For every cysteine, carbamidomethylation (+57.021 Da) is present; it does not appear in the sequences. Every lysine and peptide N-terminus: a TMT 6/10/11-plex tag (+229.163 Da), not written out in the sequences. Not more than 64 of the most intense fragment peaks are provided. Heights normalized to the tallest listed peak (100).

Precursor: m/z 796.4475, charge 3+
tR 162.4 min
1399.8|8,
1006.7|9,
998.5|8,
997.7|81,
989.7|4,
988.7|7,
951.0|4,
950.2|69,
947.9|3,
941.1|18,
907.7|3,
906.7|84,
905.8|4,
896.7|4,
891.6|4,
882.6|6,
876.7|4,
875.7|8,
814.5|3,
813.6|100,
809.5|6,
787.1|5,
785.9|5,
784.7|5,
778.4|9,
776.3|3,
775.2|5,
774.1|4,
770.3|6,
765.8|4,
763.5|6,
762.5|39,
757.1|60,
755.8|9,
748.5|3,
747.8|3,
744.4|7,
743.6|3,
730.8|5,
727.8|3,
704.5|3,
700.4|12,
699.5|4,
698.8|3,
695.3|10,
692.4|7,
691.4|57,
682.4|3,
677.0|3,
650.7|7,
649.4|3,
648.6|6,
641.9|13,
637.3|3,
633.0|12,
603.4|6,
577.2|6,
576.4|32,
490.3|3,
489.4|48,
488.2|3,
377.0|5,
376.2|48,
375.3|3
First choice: FIM[Oxidation]TASSDTTVLIWSLK
Chance of being right: 0.99
Runners-up: none found
Molecular formula: C104[13C]8H181N21[15N]2O31S; Intensity explained: 78%; Bond coverage: 8 of 16
Peaks accounted for:
1399.8|8 [b11],
1006.7|9 [b16 2+],
998.5|8 [n/a],
997.7|81 [b16-H2O 2+],
989.7|4 [y6 M+1],
988.7|7 [y6],
951.0|4 [n/a],
950.2|69 [b15 2+],
947.9|3 [n/a],
941.1|18 [b15-H2O 2+ or y15-NH3 2+],
907.7|3 [n/a],
906.7|84 [b14 2+],
905.8|4 [n/a],
896.7|4 [n/a],
891.6|4 [n/a],
882.6|6 [n/a],
876.7|4 [y5 M+1],
875.7|8 [y5],
814.5|3 [n/a],
813.6|100 [b13 2+],
809.5|6 [b5],
787.1|5 [n/a],
785.9|5 [n/a],
784.7|5 [n/a],
778.4|9 [n/a],
776.3|3 [n/a],
775.2|5 [n/a],
774.1|4 [n/a],
770.3|6 [n/a],
765.8|4 [n/a],
763.5|6 [y4 M+1],
762.5|39 [y4],
757.1|60 [b12 2+],
755.8|9 [n/a],
748.5|3 [n/a],
747.8|3 [n/a],
744.4|7 [y4-H2O],
743.6|3 [n/a],
730.8|5 [n/a],
727.8|3 [n/a],
704.5|3 [n/a],
700.4|12 [b11 2+],
699.5|4 [n/a],
698.8|3 [n/a],
695.3|10 [n/a],
692.4|7 [n/a],
691.4|57 [b11-H2O 2+],
682.4|3 [n/a],
677.0|3 [n/a],
650.7|7 [n/a],
649.4|3 [n/a],
648.6|6 [n/a],
641.9|13 [b10-H2O 2+],
637.3|3 [b3],
633.0|12 [n/a],
603.4|6 [n/a],
577.2|6 [n/a],
576.4|32 [y3],
490.3|3 [n/a],
489.4|48 [y2],
488.2|3 [n/a],
377.0|5 [n/a],
376.2|48 [y1],
375.3|3 [n/a]

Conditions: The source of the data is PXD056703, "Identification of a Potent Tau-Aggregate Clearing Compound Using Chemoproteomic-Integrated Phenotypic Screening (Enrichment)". Sampled organism(s): Homo sapiens. Live SH-SY5Y cells treated with probe (5 µM) ± competitor (25 µM) 30 min; lysis, CuAAC click to biotin-azide, MeOH/CHCl3 precipitation, reduction/alkylation, streptavidin enrichment, on-bead trypsin digestion, TMT labelling, fractionation; Orbitrap Fusion Lumos. Conditions of this sample: strain: SH-SY5Y; material: cell lysate; extract: streptavidin enrichment of probe-labelled proteins. Protein digestion was performed with trypsin. Peptides were fragmented with CID and the spectra were recorded on Orbitrap Fusion Lumos. The fragment scans are low resolution (about ±0.5 m/z).